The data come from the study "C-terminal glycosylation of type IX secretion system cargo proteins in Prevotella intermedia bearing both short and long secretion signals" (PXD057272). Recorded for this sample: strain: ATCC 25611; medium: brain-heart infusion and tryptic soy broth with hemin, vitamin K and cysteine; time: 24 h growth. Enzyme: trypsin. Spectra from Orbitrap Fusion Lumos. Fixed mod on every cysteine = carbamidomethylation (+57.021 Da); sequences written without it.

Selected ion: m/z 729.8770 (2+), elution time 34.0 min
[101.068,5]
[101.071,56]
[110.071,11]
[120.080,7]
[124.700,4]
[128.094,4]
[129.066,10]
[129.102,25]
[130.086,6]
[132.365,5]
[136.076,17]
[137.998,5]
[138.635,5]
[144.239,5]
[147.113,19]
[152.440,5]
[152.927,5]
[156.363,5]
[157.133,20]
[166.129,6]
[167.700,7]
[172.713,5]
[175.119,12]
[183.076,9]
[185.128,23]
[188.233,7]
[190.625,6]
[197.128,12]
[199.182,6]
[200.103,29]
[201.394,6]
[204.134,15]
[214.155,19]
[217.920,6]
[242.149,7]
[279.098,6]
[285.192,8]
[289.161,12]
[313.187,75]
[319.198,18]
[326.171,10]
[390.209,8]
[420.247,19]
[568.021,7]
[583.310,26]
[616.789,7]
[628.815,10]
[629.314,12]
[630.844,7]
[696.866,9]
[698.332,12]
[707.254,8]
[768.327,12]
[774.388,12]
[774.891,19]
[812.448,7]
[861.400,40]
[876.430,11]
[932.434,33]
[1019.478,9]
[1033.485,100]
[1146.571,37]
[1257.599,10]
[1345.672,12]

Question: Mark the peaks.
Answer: 147.113 -> y1; 319.198 -> y3; 420.247 -> y4; 583.310 -> y5; 698.332 -> y6; 861.400 -> y7; 932.434 -> y8; 1033.485 -> y9; 1146.571 -> y10; 1345.672 -> y12; 185.128 -> b2; 313.187 -> b3; 129.102 -> y1-H2O; 130.086 -> y1-NH3; 1257.599 -> y11-NH3; 628.815 -> y11-H2O++; 157.133 -> a2; 285.192 -> a3; 200.103 -> internal AQ; 214.155 -> internal QI-CO; 242.149 -> internal QI; 279.098 -> internal YD; 101.071 -> imm. Q; 136.076 -> imm. Y; 629.314 -> y11-H2O++ isotope

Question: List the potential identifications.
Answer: IAQITAYDYTTAK (near certain)

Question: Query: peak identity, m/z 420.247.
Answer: That peak, m/z 420.247, is y4: the last 4 residues (TTAK), charge 1+.

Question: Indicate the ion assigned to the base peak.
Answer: The annotation at m/z 1033.485 is y9, which stands for the last 9 residues (TAYDYTTAK), charge 1+.